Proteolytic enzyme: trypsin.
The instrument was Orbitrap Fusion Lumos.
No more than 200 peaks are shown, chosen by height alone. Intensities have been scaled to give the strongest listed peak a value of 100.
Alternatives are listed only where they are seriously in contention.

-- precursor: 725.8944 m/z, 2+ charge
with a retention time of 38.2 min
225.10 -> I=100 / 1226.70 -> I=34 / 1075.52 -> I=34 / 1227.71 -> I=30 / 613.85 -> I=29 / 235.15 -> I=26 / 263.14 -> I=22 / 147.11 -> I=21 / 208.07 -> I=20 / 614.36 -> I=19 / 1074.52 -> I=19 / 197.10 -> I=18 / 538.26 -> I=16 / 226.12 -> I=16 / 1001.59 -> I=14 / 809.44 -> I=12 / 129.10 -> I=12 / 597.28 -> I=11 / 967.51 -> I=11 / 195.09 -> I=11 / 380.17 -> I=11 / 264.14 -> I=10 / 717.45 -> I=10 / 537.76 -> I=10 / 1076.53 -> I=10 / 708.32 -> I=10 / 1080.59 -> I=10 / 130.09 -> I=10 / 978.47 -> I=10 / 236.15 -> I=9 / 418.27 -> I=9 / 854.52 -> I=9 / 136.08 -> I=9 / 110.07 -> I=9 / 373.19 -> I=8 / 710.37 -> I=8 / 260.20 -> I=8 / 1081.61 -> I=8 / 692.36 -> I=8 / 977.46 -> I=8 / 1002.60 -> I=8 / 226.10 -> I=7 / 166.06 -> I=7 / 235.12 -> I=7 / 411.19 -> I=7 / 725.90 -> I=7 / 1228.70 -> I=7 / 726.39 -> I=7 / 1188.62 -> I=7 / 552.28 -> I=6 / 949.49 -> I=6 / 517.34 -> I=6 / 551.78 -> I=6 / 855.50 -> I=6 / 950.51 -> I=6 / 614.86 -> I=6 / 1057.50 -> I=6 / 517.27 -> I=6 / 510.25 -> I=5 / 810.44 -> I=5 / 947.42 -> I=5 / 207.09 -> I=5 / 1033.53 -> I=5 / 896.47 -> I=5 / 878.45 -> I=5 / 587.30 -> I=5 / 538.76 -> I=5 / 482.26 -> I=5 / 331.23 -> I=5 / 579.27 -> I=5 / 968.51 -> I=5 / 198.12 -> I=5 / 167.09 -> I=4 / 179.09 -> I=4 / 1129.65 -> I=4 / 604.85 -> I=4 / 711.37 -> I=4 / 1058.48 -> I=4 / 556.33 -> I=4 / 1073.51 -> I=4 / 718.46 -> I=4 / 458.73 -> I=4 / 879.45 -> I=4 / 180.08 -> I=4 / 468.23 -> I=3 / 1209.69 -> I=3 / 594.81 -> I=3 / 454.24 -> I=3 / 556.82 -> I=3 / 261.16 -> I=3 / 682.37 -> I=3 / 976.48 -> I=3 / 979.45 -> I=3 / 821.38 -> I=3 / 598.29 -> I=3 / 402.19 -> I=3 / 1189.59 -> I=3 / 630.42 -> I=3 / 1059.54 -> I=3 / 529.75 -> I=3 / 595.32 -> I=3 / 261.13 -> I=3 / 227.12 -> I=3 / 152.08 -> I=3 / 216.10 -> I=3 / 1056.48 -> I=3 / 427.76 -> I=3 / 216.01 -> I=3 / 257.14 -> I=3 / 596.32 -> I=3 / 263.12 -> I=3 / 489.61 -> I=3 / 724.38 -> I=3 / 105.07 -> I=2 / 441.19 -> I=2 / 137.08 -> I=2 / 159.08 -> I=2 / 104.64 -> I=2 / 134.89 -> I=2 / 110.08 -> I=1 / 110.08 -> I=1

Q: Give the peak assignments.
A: 225.10 b2 | 1226.70 y11 | 1227.71 y11 iso1 | 613.85 y11^2 | 147.11 y1 | 614.36 y11^2 iso1 | 197.10 a2 | 226.12 PQ internal | 1001.59 y9 | 129.10 y1-18 | 597.28 b5 | 717.45 y7 | 130.09 y1-17 | 418.27 y4 | 854.52 y8 | 110.07 immonium H | 373.19 PQF internal | 710.37 PQFHSI internal | 260.20 y2 | 1002.60 y9 iso1 | 226.10 b2 iso1 | 235.12 HP internal | 411.19 b7^2 | 725.90 precursor^2 | 1228.70 y11 iso2 | 517.34 y5 | 551.78 b10-18^2 | 614.86 y11^2 iso2 | 517.27 b9^2 | 510.25 HPQF internal | 207.09 b2-18 | 1033.53 b9 | 587.30 b11-18^2 | 331.23 y3 | 579.27 b5-18 | 198.12 PQ-28 internal | 1129.65 y10 | 604.85 y11-18^2 | 711.37 PQFHSI internal iso1 | 556.33 y10-18^2 | 718.46 y7 iso1 | 458.73 b8-18^2 | 556.82 y10-17^2 | 821.38 b7 | 598.29 b5 iso1 | 402.19 b7-18^2 | 630.42 y6 | 227.12 PQ internal iso1 | 427.76 y8^2 | 159.08 SA internal

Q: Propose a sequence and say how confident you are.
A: SHPQFHSIVSALK (0.99)

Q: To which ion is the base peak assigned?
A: The ion observed at m/z 225.10 is b2. It represents the first 2 residues (SH), charge 1+.

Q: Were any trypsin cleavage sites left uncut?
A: No site was missed.